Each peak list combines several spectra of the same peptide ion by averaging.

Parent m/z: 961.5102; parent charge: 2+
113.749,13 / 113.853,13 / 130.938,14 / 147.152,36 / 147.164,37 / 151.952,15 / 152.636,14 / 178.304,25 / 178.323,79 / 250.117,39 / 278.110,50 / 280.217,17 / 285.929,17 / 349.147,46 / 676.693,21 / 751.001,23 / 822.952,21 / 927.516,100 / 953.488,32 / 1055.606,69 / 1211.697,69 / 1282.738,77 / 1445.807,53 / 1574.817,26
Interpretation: NYAQYAGVKPEQVLVSR [0.90]
Modified residues: none | Elemental formula: C86H136N24O26 | Calculated mass: 1921.0058 Da
Peak identities:
113.749,13 "unassigned" / 113.853,13 "unassigned" / 130.938,14 "unassigned" / 147.152,36 "unassigned" / 147.164,37 "unassigned" / 151.952,15 "unassigned" / 152.636,14 "unassigned" / 178.304,25 "unassigned" / 178.323,79 "unassigned" / 250.117,39 "a2" / 278.110,50 "b2" / 280.217,17 "unassigned" / 285.929,17 "unassigned" / 349.147,46 "b3" / 676.693,21 "unassigned" / 751.001,23 "unassigned" / 822.952,21 "y15++" / 927.516,100 "y8" / 953.488,32 "unassigned" / 1055.606,69 "y9" / 1211.697,69 "y11" / 1282.738,77 "y12" / 1445.807,53 "y13" / 1574.817,26 "unassigned"

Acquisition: Sampled organism(s): Escherichia coli. Frag. method: HCD.